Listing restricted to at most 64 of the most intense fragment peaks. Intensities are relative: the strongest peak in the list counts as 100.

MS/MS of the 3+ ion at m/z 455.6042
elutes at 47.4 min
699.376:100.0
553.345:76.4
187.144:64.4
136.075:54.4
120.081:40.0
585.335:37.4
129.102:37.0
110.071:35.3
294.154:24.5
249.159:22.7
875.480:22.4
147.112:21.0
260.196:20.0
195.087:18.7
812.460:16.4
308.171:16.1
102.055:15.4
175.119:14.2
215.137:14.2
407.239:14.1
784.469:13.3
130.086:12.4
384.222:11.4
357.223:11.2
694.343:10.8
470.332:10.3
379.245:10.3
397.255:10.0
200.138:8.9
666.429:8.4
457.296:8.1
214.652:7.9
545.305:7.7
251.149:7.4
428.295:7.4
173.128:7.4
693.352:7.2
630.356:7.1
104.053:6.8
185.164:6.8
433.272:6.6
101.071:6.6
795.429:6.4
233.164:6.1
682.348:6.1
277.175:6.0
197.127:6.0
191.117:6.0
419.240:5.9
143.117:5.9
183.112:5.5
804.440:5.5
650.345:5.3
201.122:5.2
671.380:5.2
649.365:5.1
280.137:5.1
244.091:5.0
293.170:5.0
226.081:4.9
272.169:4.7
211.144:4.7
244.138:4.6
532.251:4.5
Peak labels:
102.055,Imm-E
110.071,Imm-H
129.102,y1-H2O
130.086,y1-NH3
147.112,y1
244.138,b2
260.196,y2
277.175,y5++
293.170,b5++
294.154,internal VGH
308.171,internal GHL
357.223,b3
379.245,y3-H2O
384.222,internal NIVG
397.255,y3
407.239,internal IVGH
553.345,y5
585.335,b5
666.429,y6
671.380,a6
682.348,b6-NH3
699.376,b6
784.469,a7
795.429,b7-NH3
812.460,b7
Proposed peptides:
* SRLVENIVGHLK (confidence 99%)
Formula: C60H105N19O17
Calculated monoisotopic mass: 1363.7936 Da
Bonds covered: 8 of 11
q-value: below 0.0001
Source protein: Catalase (A0A7M7QCG1)
Location: 559-570
Organism: Nasonia vitripennis

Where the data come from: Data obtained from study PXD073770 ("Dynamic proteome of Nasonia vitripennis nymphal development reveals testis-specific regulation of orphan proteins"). organism=Nasonia vitripennis. Digestion enzyme: trypsin. Instrument | Q Exactive HF.